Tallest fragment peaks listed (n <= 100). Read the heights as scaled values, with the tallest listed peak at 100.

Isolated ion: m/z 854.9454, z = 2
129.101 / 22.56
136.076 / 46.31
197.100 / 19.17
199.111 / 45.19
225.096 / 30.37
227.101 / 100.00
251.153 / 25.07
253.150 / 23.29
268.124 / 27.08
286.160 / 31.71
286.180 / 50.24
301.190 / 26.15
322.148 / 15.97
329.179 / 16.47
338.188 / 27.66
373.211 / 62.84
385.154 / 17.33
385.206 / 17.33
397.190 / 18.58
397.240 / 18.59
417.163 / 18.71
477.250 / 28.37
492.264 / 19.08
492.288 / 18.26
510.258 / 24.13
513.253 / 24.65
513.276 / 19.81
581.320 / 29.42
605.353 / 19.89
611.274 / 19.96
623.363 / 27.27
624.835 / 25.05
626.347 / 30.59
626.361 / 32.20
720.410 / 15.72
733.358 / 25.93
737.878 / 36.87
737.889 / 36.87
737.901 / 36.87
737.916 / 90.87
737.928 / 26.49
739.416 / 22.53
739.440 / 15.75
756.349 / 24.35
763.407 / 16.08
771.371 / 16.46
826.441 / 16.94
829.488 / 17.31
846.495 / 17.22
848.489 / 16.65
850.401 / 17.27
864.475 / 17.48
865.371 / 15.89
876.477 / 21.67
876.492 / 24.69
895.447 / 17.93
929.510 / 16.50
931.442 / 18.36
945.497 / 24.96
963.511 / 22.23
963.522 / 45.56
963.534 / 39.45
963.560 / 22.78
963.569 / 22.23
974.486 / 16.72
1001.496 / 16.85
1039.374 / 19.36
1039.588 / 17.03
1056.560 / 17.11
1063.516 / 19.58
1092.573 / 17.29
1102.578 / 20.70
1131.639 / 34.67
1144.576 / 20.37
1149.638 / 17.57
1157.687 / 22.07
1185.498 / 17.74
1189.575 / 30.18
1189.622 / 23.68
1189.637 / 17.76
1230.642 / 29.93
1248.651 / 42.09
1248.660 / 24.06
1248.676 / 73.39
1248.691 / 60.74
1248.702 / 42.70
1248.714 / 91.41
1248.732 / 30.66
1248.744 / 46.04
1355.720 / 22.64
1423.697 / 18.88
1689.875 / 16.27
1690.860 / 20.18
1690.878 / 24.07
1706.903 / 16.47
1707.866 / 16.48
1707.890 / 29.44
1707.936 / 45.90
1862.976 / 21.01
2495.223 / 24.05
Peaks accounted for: 286.180 is y3+ +PAV, 373.211 is y4+ +S, 510.258 is y5+ +H, 623.363 is y6+ +L, 963.560 is y9+ +VQI, 1248.691 is y12+ +PST, 737.901 is y14++ +PE, 1423.697 is b13+, 492.264 is y5-H2O+, 846.495 is y8-H2O+, 136.076 is immonium Y
Ranking:
#1 YAPEPSTVQILHSPAV: high
PTMs: none; Precursor error: -4.1 ppm; Protein: B-cell receptor CD22 (CD22, P20273); Protein positions: 329-344; Taxon: Homo sapiens; Measured neutral mass: 1707.876 Da; Residues the ladder does not order: Y1-A2, P3-E4, P5-T7, V8-I10, P14-V16

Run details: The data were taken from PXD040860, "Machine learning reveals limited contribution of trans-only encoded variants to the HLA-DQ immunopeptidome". The sample originates from Homo sapiens. Recorded for this sample: run type: fraction series; strain: IHW09052; material: HLA-homozygous B lymphoblastoid cells; medium: RPMI with 15% fetal bovine serum and sodium pyruvate; extract: HLA-DQ-bound peptides (SPVL3 antibody affinity eluate); fraction: RP-HPLC fraction 22. Undigested sample; no protease applied. MS instrument: TripleTOF 5600.